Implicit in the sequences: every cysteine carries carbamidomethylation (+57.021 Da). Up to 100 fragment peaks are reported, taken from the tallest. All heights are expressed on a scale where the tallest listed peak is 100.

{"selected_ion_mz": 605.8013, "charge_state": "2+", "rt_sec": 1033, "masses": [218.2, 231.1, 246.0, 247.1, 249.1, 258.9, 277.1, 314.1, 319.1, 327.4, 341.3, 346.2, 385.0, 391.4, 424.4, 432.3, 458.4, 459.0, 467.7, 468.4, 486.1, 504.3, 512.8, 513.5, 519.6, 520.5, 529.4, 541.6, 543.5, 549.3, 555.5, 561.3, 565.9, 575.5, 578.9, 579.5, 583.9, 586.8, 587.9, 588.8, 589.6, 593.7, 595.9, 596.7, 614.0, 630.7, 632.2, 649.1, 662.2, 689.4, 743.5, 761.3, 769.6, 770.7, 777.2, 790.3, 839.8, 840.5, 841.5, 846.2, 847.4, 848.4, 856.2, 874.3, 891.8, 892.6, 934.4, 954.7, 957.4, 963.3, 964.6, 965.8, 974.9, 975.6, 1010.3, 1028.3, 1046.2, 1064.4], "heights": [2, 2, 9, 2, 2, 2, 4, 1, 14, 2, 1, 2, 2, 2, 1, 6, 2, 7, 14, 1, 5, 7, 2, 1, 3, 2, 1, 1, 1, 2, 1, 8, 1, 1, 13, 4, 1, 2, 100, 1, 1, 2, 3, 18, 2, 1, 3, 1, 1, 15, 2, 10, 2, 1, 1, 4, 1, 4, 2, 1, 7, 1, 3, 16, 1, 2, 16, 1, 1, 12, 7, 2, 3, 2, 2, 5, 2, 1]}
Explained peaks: 319.1 -> y(3), 432.3 -> y(4), 561.3 -> y(5), 689.4 -> y(6), 790.3 -> y(7), 847.4 -> y(8), 934.4 -> y(9), 467.7 -> y(9)^2, 277.1 -> b(2), 258.9 -> b(2)-H2O, 632.2 -> b(6)-H2O, 761.3 -> b(7)-H2O, 874.3 -> b(8)-H2O, 596.7 -> p-H2O^2, 848.4 -> y(8) M+1
Putative peptide: EFSGTQEITAK (confidence 99%)
PTMs: none
Elemental formula: C52H83N13O20
Precursor error: +0.3 ppm
Intensity explained: 35%
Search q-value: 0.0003

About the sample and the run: The study's record names Acetobacterium wieringae and Anaerotignum neopropionicum DSM 3847. The sample: strain: Acetobacterium wieringae strain JM + Anaerotignum neopropionicum DSM 3847; material: cell pellet; treatment: carbon monoxide with 20 mM acetate; medium: basal medium with 1 mM formate, 0.1 g/L yeast extract, 20 mM acetate, CO/N2/CO2 (50:30:20) headspace; time: day 4; extract: SDS lysate, in-gel trypsin digest; fraction: gel slice 1. Protease: trypsin. Spectra were acquired by CID fragmentation; the instrument was LTQ Orbitrap. Fragment tolerance: 0.5 m/z.